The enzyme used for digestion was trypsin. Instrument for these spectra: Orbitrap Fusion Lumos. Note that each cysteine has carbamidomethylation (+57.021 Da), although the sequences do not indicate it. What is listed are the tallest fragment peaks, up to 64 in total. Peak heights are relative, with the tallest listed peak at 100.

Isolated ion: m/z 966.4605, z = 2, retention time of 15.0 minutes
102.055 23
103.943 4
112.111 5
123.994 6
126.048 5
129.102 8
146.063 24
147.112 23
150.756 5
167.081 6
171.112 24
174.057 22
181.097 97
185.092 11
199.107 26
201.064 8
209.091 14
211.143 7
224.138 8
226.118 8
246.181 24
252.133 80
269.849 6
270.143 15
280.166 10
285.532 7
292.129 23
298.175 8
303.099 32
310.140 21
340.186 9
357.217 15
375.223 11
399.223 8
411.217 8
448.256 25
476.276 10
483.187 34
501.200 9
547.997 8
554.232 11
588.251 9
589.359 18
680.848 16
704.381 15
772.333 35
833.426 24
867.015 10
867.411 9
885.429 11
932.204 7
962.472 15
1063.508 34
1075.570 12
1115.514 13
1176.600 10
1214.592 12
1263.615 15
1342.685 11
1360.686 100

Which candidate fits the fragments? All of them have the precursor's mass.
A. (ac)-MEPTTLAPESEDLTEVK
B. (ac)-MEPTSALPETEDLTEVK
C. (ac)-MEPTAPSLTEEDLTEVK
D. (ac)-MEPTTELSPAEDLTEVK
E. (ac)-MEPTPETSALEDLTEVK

(C)
Number of matched b and y ions: 10 for A, 11 for B, 16 for C, 10 for D and 10 for E.

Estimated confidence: 99%
Identified fragments: 1360.686 [y12], 181.097 [internal-PT-H2O], 252.133 [internal-PTA-H2O], 1063.508 [y9], 483.187 [b4-H2O], 303.099 [b2], 199.107 [internal-PT], 833.426 [y7], 171.112 [internal-PT-CO], 146.063 [a1], 246.181 [y2], 147.112 [y1], 102.055 [Imm-E], 174.057 [b1], 589.359 [y5], 680.848 [y12^2+], 1263.615 [y11], 962.472 [y8], 704.381 [y6], 270.143 [internal-PTA], 357.217 [y3-H2O], 375.223 [y3], 554.232 [b5-H2O], 1342.685 [y12-H2O], 185.092 [internal-PS], 280.166 [internal-PSL-H2O], 476.276 [y4], 1176.600 [y10], 501.200 [b4], 129.102 [y1-H2O], 298.175 [internal-PSL], 399.223 [internal-PSLT], 167.081 [internal-PS-H2O]